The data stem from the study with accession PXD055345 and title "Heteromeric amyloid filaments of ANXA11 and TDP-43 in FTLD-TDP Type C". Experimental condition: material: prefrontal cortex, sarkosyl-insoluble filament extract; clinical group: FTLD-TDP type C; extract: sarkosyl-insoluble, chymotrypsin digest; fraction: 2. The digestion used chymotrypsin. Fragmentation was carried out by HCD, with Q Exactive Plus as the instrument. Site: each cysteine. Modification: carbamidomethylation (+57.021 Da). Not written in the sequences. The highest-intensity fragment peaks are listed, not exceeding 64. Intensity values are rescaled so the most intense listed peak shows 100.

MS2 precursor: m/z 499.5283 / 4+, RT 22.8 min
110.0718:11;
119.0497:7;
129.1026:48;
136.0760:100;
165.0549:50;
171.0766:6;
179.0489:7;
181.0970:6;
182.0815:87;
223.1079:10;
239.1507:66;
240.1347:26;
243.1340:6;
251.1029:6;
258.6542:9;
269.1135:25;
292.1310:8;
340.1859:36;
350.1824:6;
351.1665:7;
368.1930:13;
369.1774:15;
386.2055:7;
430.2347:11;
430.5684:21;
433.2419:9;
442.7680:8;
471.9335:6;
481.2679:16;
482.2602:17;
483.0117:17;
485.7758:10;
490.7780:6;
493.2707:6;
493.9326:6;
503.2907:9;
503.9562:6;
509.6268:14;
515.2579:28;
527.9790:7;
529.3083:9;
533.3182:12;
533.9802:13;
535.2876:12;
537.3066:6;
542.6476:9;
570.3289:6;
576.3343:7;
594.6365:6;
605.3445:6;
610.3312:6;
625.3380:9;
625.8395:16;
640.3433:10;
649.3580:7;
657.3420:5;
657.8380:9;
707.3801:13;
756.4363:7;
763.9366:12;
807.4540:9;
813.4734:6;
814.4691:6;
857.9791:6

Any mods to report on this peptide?
Nope.

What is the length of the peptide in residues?
17 residues.

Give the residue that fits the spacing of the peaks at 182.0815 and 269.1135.
The gap comes to 87.0320. The residue that fits is serine (S), residue mass 87.0320.

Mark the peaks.
182.0815,y1
269.1135,y2
515.2579,b4
756.4363,b6
442.7680,b7++
471.9335,b12+++
763.9366,b13++
509.6268,b13+++
813.4734,b14++
542.6476,b14+++
576.3343,b15+++
605.3445,b16+++
251.1029,y2-H2O
610.3312,b5-H2O
136.0760,imm Y

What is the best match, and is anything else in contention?
DRKDIKKGEKNTIVTSY
Estimated confidence: confident, 99%

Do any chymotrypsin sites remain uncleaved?
It has none.

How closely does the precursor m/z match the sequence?
By calculation the m/z is 499.5272, which means an error of +2.2 ppm.